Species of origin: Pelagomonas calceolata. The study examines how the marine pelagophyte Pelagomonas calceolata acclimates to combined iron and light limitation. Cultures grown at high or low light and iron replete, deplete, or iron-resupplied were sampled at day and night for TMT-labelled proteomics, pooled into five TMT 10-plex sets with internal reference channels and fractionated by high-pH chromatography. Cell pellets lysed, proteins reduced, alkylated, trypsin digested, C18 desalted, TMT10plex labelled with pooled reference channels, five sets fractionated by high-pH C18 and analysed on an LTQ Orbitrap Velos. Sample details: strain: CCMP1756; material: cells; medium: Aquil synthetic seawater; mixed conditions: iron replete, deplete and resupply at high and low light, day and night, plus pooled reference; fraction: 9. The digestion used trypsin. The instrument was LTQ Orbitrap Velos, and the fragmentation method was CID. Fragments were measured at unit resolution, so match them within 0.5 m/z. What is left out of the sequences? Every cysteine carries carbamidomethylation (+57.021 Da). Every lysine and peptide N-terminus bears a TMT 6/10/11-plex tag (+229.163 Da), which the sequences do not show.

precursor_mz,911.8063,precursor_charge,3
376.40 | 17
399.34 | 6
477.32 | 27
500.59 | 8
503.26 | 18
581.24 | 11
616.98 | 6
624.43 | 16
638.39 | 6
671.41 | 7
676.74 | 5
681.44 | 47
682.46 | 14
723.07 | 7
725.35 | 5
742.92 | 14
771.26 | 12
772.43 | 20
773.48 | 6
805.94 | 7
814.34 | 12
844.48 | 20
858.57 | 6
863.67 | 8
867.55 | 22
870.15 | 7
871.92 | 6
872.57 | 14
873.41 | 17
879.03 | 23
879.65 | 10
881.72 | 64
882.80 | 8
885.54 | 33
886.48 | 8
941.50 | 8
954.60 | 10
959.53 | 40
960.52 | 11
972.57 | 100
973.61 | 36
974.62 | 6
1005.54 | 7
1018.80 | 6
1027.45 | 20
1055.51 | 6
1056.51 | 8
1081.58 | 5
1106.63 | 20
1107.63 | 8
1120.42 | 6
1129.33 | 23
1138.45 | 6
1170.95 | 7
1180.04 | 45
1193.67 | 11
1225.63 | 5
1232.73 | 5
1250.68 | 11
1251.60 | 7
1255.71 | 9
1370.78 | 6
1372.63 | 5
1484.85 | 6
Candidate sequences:
1. ATTPATLSPGEDLGSFDYGFTK | very high, 99%
Modified residues: only the fixed ones
Calculated monoisotopic mass: 2732.3951 Da
Precursor error: +0.7 ppm
Matched intensity: 79%
Bonds covered: 16 of 21
Taxon: Pelagomonas calceolata
Neutral mass: 2732.397 Da
Termini: one end was not made by the enzyme
Residues the ladder does not order: A1-T3, P4-A5, P9-E11
Fragment ions:
376.40	y1
477.32	y2
503.26	b3
624.43	y3
671.41	b5
681.44	y4
682.46	y4 iso1
771.26	b14 2+
772.43	b6
773.48	b6 iso1
814.34	b15 2+
844.48	y5
867.55	b7-H2O
872.57	y14-H2O 2+
879.03	b16-H2O 2+
881.72	y14 2+
885.54	b7
886.48	b7 iso1
941.50	y6-H2O
954.60	b8-H2O
959.53	y6
960.52	y6 iso1
972.57	b8
973.61	b8 iso1
1027.45	b18 2+
1055.51	b19 2+
1106.63	y7
1107.63	y7 iso1
1129.33	b20 2+
1180.04	b21 2+
1193.67	y8
1232.73	y9-H2O
1250.68	y9
1251.60	y9 iso1
1255.71	b11
1370.78	b12